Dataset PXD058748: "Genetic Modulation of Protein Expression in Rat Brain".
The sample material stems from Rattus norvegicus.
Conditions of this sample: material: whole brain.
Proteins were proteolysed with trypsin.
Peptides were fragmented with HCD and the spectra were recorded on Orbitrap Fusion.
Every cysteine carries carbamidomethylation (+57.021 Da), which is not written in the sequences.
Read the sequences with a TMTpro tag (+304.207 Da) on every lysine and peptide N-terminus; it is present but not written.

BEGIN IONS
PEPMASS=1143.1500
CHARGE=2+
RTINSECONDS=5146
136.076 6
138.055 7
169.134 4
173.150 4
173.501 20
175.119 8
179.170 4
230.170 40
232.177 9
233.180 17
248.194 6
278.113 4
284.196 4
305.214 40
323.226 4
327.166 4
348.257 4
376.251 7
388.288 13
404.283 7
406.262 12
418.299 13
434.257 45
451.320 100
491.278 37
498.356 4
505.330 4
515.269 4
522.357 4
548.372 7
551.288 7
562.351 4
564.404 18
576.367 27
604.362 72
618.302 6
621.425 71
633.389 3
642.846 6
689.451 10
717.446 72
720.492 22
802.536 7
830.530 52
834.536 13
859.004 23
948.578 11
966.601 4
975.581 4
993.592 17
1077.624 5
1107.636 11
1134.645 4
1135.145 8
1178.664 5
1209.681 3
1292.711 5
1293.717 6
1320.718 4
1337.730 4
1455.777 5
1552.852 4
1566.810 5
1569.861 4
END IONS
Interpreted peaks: y1 451.32; b4 717.45; b3 604.36; y3 621.43; b5 830.53; b1 434.26; intact tag 305.21; b2 491.28; a3 576.37; y4 720.49; y2 564.40; b6 993.59; y5 834.54; a1 406.26; y6 948.58; b7 1107.64; a4 689.45; precursor-17(2+) iso1 1135.15; a5 802.54; y9 iso1 1293.72; imm. Y 136.08; y10 1455.78; y9 1292.71; y8 1178.66; y7 1077.62; internal YN 278.11; b6-18 975.58; internal GLL 284.20; b9 1337.73; precursor-17(2+) 1134.65
Best hit: EGLLLYNTENNVGLK, very high
Theoretical neutral mass: 2284.2924 Da
Mass error: -3.0 ppm
Backbone bonds with an ion: 14 of 14
Protein: Tetraspanin-9 (Tspan9, A6ILZ1)
Taxon: Rattus norvegicus
Neutral mass: 2284.285 Da
Order not shown by the fragments: none